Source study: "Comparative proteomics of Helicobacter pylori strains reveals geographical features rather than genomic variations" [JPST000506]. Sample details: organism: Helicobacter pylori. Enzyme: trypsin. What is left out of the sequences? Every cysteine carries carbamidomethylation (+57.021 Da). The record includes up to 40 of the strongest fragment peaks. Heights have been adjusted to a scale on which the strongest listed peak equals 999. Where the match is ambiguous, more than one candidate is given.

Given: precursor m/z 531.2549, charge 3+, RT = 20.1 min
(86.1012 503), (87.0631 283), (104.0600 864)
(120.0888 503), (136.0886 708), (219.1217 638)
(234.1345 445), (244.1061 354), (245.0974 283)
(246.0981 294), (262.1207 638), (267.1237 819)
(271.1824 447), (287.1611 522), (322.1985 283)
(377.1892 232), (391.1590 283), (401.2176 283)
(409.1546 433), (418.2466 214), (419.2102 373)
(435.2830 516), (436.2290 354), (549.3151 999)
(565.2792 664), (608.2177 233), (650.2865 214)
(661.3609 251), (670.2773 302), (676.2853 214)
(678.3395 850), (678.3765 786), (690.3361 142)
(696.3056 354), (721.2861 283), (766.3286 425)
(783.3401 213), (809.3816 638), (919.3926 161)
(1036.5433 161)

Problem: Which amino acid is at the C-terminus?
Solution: Leucine or isoleucine, L/I.

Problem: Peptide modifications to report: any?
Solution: No.

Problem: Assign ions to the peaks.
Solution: 435.28 is y3 +FRL | 549.32 is y4 +N | 678.34 is y5 +E | 809.38 is y6 +M | 1036.54 is y8 +NL | 409.15 is b3 +YMN | 670.28 is b5 +FN | 783.34 is b6 +L | 271.18 is y2-NH3 | 136.09 is y2-NH3++ | 418.25 is y3-NH3 | 391.16 is b3-H2O | 766.33 is b6-NH3 | 267.12 is a2 | 262.12 is int. NF

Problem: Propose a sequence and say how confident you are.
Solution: YMNFNLMENFRL, 0.99

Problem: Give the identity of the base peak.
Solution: The signal at m/z 549.3151 is annotated y4: the last 4 residues (NFRL), charge 1+.

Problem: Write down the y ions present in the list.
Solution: y3, y4, y5, y6 and y8.

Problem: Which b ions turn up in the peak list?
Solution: b3, b5 and b6.

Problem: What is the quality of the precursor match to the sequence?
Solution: The calculated m/z is 531.2514, so the error is +6.6 ppm.